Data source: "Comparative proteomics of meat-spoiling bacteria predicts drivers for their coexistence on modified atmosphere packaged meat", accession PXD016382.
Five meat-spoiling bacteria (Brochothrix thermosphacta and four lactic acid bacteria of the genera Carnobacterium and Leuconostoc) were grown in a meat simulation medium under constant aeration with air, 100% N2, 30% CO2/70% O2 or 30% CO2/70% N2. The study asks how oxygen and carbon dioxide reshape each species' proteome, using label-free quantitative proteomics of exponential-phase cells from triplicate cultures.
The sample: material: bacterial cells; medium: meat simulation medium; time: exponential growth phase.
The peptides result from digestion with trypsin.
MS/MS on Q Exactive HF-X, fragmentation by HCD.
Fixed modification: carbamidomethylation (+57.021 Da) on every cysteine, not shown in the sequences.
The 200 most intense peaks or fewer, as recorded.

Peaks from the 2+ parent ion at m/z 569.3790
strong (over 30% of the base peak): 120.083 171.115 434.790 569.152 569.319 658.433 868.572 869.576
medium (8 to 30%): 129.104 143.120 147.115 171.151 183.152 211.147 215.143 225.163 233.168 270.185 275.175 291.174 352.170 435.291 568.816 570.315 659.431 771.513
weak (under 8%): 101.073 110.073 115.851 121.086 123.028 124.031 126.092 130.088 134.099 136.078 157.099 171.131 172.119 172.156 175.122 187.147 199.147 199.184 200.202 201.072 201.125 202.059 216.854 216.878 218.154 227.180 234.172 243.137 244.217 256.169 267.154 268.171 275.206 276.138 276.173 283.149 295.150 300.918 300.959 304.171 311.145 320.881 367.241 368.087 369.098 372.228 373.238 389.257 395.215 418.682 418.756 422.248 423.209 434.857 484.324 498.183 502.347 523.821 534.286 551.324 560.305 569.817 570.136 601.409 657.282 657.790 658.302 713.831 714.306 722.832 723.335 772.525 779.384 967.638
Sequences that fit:
1. VAVPLGVLLTR | 0.99
Modifications: none
Bonds covered: 9 of 10
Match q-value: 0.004
Neutral mass: 1136.743 Da
Order not fixed by the main ion series: V1-A2
Peak identities:
y8 868.572
y8(2+) 434.790
b2 171.115
y6 658.433
y8 13C 869.576
internal-PL-CO 183.152
y8(2+) 13C 435.291
internal-PL 211.147
internal-GV-CO 129.104
y7 771.513
a2 143.120
b3 270.185
y6 13C 659.431
internal-LT 215.143
y4 502.347
internal-LT-CO 187.147
y1 175.122
internal-LL-CO 199.184
y9 967.638
y3-NH3 372.228
b4 367.241
y3 389.257
internal-AVP 268.171
y9(2+) 484.324
b2 13C 172.119
y5 601.409
internal-LL 227.180
internal-GV 157.099
y2 276.173